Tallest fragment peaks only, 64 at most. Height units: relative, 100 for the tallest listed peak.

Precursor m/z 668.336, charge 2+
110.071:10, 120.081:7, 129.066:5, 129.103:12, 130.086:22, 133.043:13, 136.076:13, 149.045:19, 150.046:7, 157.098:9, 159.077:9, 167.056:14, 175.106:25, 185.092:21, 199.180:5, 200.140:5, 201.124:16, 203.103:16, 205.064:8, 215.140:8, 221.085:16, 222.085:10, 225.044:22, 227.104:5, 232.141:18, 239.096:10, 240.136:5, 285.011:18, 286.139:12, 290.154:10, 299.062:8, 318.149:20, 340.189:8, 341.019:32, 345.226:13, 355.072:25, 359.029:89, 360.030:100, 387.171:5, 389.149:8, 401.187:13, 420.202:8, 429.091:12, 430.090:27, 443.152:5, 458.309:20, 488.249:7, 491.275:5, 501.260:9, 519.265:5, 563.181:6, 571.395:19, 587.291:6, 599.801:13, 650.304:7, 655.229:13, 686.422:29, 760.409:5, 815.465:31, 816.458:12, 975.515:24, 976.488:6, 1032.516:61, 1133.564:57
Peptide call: TTTGC[Carbamidomethyl]EDILLGR
How sure: 99%
Mods: carbamidomethylation on C5
Backbone bonds with an ion: 9 of 11
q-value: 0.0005
Protein: adenosylhomocysteinase (ahcy, Q803T5)
Species: Danio rerio
Cleavage: one end was not made by the enzyme
Residues whose order the peaks leave open: G11-R12
Annotation:
m/z 133.043: C(cam) immonium
m/z 175.106: a2
m/z 185.092: b2-H2O
m/z 203.103: b2
m/z 232.141: y2
m/z 286.139: b3-H2O
m/z 345.226: y3
m/z 458.309: y4
m/z 488.249: y8²⁺
m/z 571.395: y5
m/z 686.422: y6
m/z 815.465: y7
m/z 1032.516: y9
m/z 1133.564: y10

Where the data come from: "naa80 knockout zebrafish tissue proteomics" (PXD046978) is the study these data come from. Organism of origin: Danio rerio. Experimental condition: material: gut; genotype: wild type. Proteins were cut into peptides with trypsin. Mass spectrometer Orbitrap Exploris 480, fragmentation HCD.